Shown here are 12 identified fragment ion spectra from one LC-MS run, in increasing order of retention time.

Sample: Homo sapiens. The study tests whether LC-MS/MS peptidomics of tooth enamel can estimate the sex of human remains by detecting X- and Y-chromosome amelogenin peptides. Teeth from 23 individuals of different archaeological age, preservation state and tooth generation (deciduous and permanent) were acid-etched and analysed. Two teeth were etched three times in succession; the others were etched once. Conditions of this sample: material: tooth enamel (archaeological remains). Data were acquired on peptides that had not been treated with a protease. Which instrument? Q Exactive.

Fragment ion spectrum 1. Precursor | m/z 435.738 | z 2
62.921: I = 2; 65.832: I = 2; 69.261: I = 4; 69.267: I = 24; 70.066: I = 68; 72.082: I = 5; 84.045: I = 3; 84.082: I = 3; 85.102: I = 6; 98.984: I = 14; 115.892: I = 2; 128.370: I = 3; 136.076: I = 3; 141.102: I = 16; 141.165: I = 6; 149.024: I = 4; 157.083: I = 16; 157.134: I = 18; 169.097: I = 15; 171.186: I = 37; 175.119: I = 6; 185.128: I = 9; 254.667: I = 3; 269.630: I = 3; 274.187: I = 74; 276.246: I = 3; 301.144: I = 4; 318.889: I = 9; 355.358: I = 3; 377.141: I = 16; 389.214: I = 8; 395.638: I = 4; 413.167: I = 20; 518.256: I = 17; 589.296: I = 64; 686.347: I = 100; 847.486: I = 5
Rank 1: APLAEDVR 98%
Chemical formula: C37H63N11O13
Order taken from the database: A1-P2
Peak identities:
mz,ion
70.066,Imm-P
72.082,Imm-V
84.045,Imm-E-H2O
141.102,a2
157.134,LA-CO internal
169.097,b2
175.119,y1
185.128,LA internal
274.187,y2
389.214,y3
518.256,y4
589.296,y5

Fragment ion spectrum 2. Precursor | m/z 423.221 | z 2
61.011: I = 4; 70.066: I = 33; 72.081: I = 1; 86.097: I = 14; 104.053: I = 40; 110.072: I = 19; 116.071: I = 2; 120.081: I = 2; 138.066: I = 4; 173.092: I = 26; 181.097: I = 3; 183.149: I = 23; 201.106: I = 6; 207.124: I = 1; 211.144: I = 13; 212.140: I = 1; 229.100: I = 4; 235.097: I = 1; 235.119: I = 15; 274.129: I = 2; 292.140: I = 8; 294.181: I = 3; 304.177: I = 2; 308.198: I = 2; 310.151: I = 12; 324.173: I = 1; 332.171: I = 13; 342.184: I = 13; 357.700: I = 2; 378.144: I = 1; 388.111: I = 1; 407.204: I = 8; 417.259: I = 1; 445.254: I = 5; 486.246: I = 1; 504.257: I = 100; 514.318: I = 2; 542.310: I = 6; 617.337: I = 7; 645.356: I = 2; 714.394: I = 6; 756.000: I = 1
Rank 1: MPLPPHPG 99%
Chemical formula: C39H60N10O9S
Order taken from the database: P7-G8
Peak identities:
mz,ion
70.066,Imm-P
86.097,Imm-L/I
104.053,Imm-M
110.072,Imm-H
173.092,y2
183.149,PL-CO internal
201.106,a2
207.124,PH-CO internal
211.144,PL internal
229.100,b2
235.119,PH internal
292.140,y3-H2O
308.198,PLP internal
310.151,y3
324.173,b3-H2O
332.171,PPH internal
342.184,b3
357.700,y7(2+)
407.204,y4
445.254,LPPH internal
504.257,y5
542.310,PLPPH internal
617.337,y6
714.394,y7

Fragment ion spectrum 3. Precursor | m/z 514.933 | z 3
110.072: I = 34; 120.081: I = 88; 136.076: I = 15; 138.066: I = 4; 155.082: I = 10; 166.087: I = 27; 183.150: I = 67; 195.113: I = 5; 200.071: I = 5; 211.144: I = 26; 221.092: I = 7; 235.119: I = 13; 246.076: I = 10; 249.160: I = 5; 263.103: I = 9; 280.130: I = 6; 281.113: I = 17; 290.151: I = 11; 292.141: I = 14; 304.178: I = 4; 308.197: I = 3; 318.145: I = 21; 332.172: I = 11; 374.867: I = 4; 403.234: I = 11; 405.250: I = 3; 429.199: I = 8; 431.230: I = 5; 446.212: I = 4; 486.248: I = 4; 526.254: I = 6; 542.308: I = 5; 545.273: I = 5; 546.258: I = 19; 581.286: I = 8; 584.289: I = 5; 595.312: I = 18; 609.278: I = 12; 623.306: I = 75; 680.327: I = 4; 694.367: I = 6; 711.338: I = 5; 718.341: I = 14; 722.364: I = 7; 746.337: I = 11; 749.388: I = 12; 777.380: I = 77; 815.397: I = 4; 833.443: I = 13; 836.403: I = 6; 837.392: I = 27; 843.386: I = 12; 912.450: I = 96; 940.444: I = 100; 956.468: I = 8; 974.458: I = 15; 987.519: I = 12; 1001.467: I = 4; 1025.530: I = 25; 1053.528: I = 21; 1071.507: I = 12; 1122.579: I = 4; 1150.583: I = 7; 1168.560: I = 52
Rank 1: PLPPHPGHPGYINF 99%
Chemical formula: C75H103N19O17
Order taken from the database: P1-L2, P6-H8, P9-G10
Peak identities:
mz,ion
110.072,Imm-H
120.081,Imm-F
136.076,Imm-Y
166.087,y1
183.150,a2
211.144,b2
263.103,y2-NH3
280.130,y2
292.141,HPG internal
308.197,b3
318.145,PGY internal
332.172,PPH internal
405.250,b4
429.199,HPGH internal
431.230,PGYI internal
446.212,PGHPG internal
486.248,PPHPG internal
526.254,PHPGH internal
542.308,b5
545.273,PGYIN internal
609.278,PGHPGY internal
623.306,PPHPGH internal
833.443,b8
987.519,b10
1122.579,a11
1150.583,b11

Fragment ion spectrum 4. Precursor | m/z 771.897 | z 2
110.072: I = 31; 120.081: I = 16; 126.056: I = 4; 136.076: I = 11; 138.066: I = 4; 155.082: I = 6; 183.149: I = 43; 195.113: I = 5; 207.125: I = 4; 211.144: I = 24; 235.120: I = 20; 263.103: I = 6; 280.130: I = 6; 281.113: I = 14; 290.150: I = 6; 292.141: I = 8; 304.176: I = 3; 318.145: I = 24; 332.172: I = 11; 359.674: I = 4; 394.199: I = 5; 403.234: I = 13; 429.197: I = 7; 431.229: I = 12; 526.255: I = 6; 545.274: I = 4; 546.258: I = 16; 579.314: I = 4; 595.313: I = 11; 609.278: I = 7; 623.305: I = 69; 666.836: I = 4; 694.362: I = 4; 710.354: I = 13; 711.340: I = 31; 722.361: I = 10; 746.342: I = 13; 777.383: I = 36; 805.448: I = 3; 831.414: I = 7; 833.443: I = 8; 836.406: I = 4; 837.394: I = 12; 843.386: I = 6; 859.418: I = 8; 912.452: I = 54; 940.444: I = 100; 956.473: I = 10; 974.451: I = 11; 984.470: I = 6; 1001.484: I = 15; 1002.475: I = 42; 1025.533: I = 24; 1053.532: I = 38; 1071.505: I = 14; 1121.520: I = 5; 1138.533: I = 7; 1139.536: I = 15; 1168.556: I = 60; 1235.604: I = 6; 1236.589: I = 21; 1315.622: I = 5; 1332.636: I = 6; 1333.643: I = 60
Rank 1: PLPPHPGHPGYINF 90%
Chemical formula: C75H103N19O17
Order taken from the database: P1-L2, P6-H8, P9-I12, N13-F14
Peak identities:
mz,ion
110.072,Imm-H
120.081,Imm-F
136.076,Imm-Y
183.149,a2
211.144,b2
263.103,y2-NH3
280.130,y2
666.836,y12(2+)
710.354,y6
805.448,a8
833.443,b8
984.470,y9-NH3
1001.484,y9
1121.520,y10-NH3
1138.533,y10
1235.604,y11
1315.622,y12-NH3
1332.636,y12

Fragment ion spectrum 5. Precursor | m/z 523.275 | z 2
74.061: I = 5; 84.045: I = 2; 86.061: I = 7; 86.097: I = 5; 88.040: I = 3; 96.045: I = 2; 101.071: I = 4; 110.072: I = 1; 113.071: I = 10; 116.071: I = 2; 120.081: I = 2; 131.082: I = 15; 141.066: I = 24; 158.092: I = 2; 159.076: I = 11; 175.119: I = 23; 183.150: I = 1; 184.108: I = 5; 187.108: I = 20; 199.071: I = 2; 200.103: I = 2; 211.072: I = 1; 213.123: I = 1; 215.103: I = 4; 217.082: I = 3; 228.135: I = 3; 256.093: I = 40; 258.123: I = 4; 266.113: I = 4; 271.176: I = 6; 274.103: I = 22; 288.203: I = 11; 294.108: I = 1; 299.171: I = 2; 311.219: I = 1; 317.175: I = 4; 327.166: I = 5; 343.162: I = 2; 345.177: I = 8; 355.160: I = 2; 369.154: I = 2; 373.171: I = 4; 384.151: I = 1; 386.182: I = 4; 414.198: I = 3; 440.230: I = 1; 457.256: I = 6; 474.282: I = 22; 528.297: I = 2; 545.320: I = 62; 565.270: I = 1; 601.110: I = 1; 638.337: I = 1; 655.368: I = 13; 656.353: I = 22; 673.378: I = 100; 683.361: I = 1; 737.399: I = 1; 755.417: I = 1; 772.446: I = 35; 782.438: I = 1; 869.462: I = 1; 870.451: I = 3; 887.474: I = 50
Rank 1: GTDVQAWIR 99%
Chemical formula: C46H72N14O14
Order taken from the database: G1-T2
Peak identities:
mz,ion
74.061,Imm-T
84.045,Imm-Q-NH3
86.097,Imm-L/I
88.040,Imm-D
101.071,Imm-Q
131.082,a2
141.066,b2-H2O
158.092,y1-NH3
159.076,b2
175.119,y1
187.108,DV-CO internal
199.071,TD-H2O internal
200.103,QA internal
215.103,DV internal
217.082,TD internal
228.135,VQ internal
256.093,b3-H2O
258.123,AW internal
271.176,y2-NH3
274.103,b3
288.203,y2
299.171,VQA internal
343.162,DVQ internal
345.177,a4
355.160,b4-H2O
373.171,b4
386.182,QAW internal
414.198,DVQA internal
457.256,y3-NH3
474.282,y3
528.297,y4-NH3
545.320,y4
656.353,y5-NH3
673.378,y5
755.417,y6-NH3
772.446,y6
869.462,y7-H2O
870.451,y7-NH3
887.474,y7

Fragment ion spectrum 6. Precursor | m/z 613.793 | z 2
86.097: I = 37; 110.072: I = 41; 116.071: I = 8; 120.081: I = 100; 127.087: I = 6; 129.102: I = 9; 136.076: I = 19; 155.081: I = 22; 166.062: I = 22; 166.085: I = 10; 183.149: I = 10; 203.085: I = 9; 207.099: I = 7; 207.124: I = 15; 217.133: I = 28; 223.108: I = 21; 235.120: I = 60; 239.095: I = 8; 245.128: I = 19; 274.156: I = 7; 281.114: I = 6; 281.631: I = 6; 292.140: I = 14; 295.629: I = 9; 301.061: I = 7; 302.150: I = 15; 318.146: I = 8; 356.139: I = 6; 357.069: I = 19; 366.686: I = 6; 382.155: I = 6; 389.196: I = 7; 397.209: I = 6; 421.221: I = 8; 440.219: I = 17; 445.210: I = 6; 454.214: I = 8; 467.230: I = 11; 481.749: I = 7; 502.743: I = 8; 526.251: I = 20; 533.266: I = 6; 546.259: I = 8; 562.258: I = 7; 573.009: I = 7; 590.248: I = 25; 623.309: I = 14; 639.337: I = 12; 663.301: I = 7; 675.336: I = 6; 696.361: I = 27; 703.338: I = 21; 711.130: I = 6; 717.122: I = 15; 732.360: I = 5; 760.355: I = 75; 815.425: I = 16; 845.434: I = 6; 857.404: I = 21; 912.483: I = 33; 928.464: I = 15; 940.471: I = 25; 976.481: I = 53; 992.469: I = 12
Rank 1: PHM(+15.99)AHLGPFFG 99%
Chemical formula: C58H79N15O13S
Order taken from the database: P1-H2, A4-H5, F10-G11
Peak identities:
mz,ion
86.097,Imm-L/I
110.072,Imm-H
120.081,Imm-F
127.087,GP-CO internal
155.081,GP internal
207.124,a2
217.133,PF-CO internal
223.108,y2
235.120,b2
245.128,PF internal
295.629,b5(2+)
302.150,GPF internal
356.139,HM(+15.99)A internal
382.155,b3
389.196,b4-CH4SO
467.230,y4
502.743,b9(2+)
526.251,b5-CH4SO
562.258,a5
590.248,b5
639.337,b6-CH4SO
675.336,a6
696.361,b7-CH4SO
703.338,b6
732.360,a7
760.355,b7
845.434,y8
857.404,b8
928.464,y9-CH4SO
992.469,y9

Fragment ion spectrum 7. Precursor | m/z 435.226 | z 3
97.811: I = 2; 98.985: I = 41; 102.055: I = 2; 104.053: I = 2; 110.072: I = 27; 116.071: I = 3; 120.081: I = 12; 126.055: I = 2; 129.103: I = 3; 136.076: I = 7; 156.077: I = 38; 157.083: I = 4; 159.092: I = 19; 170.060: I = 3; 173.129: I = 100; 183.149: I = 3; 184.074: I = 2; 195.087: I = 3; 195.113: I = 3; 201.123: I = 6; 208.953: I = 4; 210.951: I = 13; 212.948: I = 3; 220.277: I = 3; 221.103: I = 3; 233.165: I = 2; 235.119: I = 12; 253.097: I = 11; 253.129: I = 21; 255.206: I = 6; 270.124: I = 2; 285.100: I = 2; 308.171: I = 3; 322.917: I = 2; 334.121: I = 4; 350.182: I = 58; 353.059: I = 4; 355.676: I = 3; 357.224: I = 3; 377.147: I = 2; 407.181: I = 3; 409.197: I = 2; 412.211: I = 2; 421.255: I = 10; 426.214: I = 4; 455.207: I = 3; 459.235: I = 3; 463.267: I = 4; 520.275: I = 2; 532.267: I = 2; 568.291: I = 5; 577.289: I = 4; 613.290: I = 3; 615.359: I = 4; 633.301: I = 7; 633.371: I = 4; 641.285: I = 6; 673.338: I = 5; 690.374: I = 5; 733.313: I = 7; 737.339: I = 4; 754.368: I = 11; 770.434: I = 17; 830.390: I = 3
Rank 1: SLWM(+15.99)HGLLPPH 99%
Chemical formula: C61H90N16O14S
Order taken from the database: S1-L2, G6-L7
Peak identities:
mz,ion
104.053,Imm-M
110.072,Imm-H
156.077,y1
159.092,Imm-W
173.129,a2
195.087,HG internal
195.113,PP internal
201.123,b2
235.119,y2-H2O
253.129,y2
285.100,M(+15.99)H internal
308.171,HGL internal
334.121,WM(+15.99) internal
350.182,y3
421.255,HGLL internal
455.207,M(+15.99)HGL internal
459.235,y8(2+)
463.267,y4
633.371,y6
770.434,y7

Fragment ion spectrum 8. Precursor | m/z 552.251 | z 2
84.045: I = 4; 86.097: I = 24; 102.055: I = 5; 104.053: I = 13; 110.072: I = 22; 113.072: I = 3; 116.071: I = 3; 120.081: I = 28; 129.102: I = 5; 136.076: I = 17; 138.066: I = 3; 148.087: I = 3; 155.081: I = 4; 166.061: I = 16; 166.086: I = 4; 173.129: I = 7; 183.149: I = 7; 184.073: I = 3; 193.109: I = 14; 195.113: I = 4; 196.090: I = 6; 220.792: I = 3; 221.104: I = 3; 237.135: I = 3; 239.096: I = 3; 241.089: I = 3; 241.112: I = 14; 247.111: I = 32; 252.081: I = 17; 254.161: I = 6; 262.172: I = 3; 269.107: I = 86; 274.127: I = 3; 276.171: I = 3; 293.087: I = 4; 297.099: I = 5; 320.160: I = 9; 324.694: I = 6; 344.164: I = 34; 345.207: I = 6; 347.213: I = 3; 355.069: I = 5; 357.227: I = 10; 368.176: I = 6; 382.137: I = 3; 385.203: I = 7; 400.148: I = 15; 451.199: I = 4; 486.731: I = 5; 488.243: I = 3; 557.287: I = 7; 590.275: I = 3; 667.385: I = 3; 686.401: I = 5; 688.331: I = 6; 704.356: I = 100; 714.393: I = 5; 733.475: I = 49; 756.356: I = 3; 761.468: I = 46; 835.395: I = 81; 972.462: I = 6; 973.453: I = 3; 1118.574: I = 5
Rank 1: MHMPRMPGF 99%
Chemical formula: C48H74N14O10S3
Order taken from the database: P4-R5, P7-G8
Peak identities:
mz,ion
104.053,Imm-M
110.072,Imm-H
120.081,Imm-F
155.081,PG internal
166.086,y1
241.112,a2
254.161,PR internal
269.107,b2
320.160,y3
344.164,y6-NH3(2+)
382.137,b3-H2O
385.203,MPR internal
400.148,b3
451.199,y4
486.731,y8(2+)
590.275,y5-NH3
704.356,y6
835.395,y7
972.462,y8

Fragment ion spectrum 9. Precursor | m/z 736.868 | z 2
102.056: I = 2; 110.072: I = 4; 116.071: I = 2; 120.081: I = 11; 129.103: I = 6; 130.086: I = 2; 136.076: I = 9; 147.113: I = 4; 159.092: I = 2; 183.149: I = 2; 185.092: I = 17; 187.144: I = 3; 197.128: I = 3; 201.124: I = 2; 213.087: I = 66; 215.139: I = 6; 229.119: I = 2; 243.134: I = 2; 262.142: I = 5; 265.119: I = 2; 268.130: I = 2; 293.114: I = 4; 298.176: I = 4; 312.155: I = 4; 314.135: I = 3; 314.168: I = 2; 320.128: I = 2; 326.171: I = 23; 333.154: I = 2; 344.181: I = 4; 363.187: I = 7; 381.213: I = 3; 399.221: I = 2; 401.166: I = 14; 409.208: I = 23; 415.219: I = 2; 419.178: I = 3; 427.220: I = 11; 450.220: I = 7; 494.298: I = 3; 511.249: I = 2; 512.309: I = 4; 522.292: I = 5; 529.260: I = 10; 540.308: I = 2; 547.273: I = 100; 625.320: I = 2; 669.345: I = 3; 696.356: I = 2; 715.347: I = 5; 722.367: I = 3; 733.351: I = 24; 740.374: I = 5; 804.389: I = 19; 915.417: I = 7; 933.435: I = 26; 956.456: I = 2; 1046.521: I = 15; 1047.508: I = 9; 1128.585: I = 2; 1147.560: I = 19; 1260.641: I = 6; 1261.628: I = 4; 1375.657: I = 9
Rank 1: PDLTLEAWPSTDK 99%
Chemical formula: C66H101N15O23
Order taken from the database: none
Peak identities:
mz,ion
102.056,Imm-E
129.103,y1-H2O
130.086,y1-NH3
147.113,y1
159.092,Imm-W
185.092,a2
187.144,LT-CO internal
197.128,LT-H2O internal
201.124,DL-CO internal
213.087,b2
215.139,LT internal
229.119,DL internal
243.134,LE internal
262.142,y2
298.176,a3
314.168,LEA internal
326.171,b3
344.181,TLE internal
363.187,y3
399.221,a4
401.166,PSTD internal
409.208,b4-H2O
415.219,TLEA internal
427.220,b4
450.220,y4
512.309,a5
522.292,b5-H2O
529.260,y5-H2O
540.308,b5
547.273,y5
669.345,b6
715.347,y6-H2O
722.367,b7-H2O
733.351,y6
740.374,b7
804.389,y7
915.417,y8-H2O
933.435,y8
1046.521,y9
1147.560,y10
1260.641,y11
1375.657,y12

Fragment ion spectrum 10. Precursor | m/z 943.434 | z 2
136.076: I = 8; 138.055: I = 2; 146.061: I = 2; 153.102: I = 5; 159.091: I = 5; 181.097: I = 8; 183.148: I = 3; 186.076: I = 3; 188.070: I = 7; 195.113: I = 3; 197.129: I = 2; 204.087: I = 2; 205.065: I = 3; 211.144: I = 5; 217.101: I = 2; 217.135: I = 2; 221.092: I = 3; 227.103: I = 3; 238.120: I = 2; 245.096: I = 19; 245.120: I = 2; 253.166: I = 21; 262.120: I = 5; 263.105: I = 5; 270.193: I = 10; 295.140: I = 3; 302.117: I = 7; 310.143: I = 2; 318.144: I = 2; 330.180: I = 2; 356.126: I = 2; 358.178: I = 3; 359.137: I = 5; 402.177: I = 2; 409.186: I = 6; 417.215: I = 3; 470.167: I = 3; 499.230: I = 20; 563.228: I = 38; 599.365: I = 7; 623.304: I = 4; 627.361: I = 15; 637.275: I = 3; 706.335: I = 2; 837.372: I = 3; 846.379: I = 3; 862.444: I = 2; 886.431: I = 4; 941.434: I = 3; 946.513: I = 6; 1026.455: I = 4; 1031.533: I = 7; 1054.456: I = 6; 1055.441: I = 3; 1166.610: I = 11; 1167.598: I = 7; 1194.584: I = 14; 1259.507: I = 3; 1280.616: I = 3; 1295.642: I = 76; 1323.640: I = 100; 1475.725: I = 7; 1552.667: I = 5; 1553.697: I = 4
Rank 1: IRPPYPSYGYEPM(+15.99)GGW 90%
Chemical formula: C89H120N20O24S
Order taken from the database: I1-R2, P3-Y5, P6-G9, P12-G14, G15-W16
Peak identities:
mz,ion
136.076,Imm-Y
159.091,Imm-W
195.113,PP internal
205.065,M(+15.99)G internal
217.101,PM(+15.99)-CO internal
221.092,YG internal
227.103,EP internal
245.096,PM(+15.99) internal
253.166,b2-NH3
262.120,y2
270.193,b2
302.117,PM(+15.99)G internal
358.178,PPY internal
359.137,PM(+15.99)GG internal
402.177,y4-CH4SO
499.230,y5-CH4SO
563.228,y5
599.365,a5
627.361,b5
1031.533,b9
1194.584,b10
1259.507,y11
1295.642,a11
1323.640,b11
1552.667,y14-CH4SO

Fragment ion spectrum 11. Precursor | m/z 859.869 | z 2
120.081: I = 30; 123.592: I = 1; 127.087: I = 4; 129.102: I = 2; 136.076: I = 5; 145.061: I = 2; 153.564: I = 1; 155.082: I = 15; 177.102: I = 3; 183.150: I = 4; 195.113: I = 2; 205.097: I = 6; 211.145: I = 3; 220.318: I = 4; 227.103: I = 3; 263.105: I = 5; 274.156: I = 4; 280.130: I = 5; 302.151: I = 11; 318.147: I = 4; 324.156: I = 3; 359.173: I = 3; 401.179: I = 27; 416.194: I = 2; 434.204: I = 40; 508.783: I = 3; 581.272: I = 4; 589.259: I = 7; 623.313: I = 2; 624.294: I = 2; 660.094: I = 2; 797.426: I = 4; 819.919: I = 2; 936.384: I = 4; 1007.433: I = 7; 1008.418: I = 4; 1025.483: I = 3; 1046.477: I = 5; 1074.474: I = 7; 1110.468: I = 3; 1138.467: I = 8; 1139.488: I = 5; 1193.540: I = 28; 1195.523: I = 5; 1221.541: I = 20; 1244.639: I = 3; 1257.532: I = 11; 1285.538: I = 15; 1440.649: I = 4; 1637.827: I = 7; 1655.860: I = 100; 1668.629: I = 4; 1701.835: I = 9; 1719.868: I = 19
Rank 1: REDPM(+15.99)AYGAMFPGFGG 90%
Chemical formula: C76H107N19O23S2
Order taken from the database: R1-D3, P4-M5, A6-G8, P12-G13, F14-G16
Peak identities:
mz,ion
120.081,Imm-F
136.076,Imm-Y
280.130,y3
302.151,FPG internal
359.173,PGFG internal
401.179,b3
434.204,y5
581.272,y6
936.384,b8
1007.433,b9
1074.474,y11
1110.468,a10
1138.467,b10
1221.541,b11-CH4SO
1285.538,b11

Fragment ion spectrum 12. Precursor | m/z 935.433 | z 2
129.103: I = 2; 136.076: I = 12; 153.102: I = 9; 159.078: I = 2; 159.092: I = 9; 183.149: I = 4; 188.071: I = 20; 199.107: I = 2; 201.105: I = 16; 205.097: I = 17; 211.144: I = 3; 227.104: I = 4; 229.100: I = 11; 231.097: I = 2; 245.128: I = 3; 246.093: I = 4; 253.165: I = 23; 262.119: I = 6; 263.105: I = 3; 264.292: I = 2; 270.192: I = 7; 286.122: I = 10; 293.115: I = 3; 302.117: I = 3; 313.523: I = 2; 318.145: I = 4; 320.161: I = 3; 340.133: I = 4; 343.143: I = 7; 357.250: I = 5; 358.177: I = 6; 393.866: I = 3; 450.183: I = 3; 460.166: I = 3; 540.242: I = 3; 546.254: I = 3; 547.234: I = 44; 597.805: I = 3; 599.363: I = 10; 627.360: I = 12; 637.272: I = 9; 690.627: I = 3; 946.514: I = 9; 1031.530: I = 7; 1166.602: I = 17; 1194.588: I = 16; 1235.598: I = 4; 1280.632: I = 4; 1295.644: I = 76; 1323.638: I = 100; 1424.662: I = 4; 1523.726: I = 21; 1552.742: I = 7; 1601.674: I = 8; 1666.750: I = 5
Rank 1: IRPPYPSYGYEPMGGW 99%
Chemical formula: C89H120N20O23S
Order taken from the database: I1-R2, P3-Y5, P6-G9, M13-G14
Peak identities:
mz,ion
136.076,Imm-Y
159.092,Imm-W
199.107,EP-CO internal
201.105,PM-CO internal
205.097,y1
227.104,EP internal
229.100,PM internal
246.093,MGG internal
253.165,b2-NH3
262.119,y2
270.192,b2
286.122,PMG internal
293.115,YE internal
343.143,PMGG internal
358.177,PPY internal
450.183,y4
547.234,y5
597.805,b10(2+)
599.363,a5
627.360,b5
1031.530,b9
1166.602,a10
1194.588,b10
1295.644,a11
1323.638,b11